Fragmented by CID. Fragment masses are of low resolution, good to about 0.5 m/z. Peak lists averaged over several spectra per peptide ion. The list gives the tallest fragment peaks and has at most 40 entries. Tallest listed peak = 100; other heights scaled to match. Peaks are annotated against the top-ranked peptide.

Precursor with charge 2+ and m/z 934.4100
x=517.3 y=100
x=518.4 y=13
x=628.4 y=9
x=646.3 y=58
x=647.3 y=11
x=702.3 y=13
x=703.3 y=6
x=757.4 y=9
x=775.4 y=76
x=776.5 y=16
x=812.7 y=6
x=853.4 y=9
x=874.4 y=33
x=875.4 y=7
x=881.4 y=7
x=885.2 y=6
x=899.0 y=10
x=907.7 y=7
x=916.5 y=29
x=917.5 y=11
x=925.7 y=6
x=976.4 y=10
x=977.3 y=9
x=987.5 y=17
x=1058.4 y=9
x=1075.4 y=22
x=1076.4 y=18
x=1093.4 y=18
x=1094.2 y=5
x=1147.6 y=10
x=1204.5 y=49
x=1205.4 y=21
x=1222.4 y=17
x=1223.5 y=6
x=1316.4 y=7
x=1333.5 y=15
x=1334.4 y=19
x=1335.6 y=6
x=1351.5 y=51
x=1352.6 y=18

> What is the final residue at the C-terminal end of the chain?
Arginine, written R.

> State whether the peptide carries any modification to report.
Yes; carbamidomethylation on C8.

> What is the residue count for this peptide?
Its length is 17 residues.

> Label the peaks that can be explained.
ion	m/z
y5	517.3
y6	646.3
y7	775.4
y8	874.4
y9	987.5
y10	1147.6
y11	1204.5
y15^2	812.7
b8	881.4
b10	1093.4
b11	1222.4
y7-H2O	757.4
b9-H2O	976.4
b10-H2O	1075.4
b12-H2O	1333.5
b12 or y12	1351.5
y5+i	518.4
y7+i	776.5
y8+i	875.4
y11+i	1205.4
b11+i	1223.5

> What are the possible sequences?
EDASNFGC(+57.02)LVEEPSTGR
Estimated probability: 0.99

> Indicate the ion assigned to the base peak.
The ion y5 gives the peak at m/z 517.3; it corresponds to the last 5 residues (PSTGR), charge 1+.